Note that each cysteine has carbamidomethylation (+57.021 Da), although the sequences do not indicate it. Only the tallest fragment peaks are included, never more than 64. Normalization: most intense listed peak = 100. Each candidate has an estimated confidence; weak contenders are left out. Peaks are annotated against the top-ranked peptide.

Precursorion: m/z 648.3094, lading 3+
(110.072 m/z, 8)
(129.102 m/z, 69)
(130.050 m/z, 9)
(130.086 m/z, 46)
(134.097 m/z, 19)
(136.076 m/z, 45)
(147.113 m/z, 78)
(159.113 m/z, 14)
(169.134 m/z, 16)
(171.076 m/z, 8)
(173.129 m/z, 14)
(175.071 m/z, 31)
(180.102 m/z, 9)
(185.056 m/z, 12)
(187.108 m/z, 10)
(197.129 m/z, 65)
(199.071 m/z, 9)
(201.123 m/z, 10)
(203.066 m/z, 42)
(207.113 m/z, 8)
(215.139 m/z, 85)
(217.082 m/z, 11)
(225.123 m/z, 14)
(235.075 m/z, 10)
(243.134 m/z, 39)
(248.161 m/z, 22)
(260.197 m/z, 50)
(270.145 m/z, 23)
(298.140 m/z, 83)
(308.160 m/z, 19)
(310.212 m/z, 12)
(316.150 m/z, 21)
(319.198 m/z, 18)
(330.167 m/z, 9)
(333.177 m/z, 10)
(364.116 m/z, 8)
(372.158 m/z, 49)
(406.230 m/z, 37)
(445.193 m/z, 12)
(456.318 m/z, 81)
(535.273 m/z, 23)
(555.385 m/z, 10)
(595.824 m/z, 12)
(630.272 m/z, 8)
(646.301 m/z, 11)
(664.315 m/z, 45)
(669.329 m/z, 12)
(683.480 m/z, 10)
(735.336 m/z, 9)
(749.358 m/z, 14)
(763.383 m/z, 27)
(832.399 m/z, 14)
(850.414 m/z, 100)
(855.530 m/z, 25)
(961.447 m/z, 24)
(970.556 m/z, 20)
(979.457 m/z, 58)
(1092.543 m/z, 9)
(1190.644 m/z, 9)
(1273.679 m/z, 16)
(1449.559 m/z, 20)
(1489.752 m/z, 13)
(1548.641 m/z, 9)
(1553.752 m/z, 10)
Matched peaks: 147.113: y1 +K, 260.197: y2 +I, 456.318: y4 +PV, 555.385: y5 +V, 683.480: y6 +K, 855.530: y8 +GD, 970.556: y9 +D, 1190.644: y11 +GY, 595.824: y11++, 1553.752: y14 +SEM(ox), 243.134: b2 +EL, 129.102: y1-H2O, 130.086: y1-NH3, 1273.679: y12-CH4SO, 1489.752: y14-CH4SO, 225.123: b2-H2O, 372.158: b3-H2O, 215.139: a2, 310.212: int(PVI), 364.116: int(M(ox)SE), 136.076: immonium Y
Peptide call: ELM(ox)SEM(ox)GYDGDKVPVIK
Match confidence: confident
Not ruled out: none close
Modifications: oxidation on M3 and oxidation on M6
Molecular formula: C83H135N19O30S2
Theoretical neutral mass: 1941.9064 Da
Mass error: +0.0 ppm
Share of listed intensity explained: 43%
Backbone bonds with an ion: 10 of 16
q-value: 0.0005
Taxon: Spodoptera frugiperda
Residues whose order the peaks leave open: E1-L2, S4-M6, G7-Y8, G10-D11, P14-V15

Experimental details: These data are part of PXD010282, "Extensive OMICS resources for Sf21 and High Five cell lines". Species in the dataset: Spodoptera frugiperda and Trichoplusia ni. Experimental condition: strain: Sf21; material: cells; extract: tryptic peptides, high pH reversed-phase prefractionated; method: MaxQuant Andromeda peak list, HCD FTMS. Proteins were subjected to digestion with trypsin. The software merged each recognised isotope cluster into one peak at charge 1.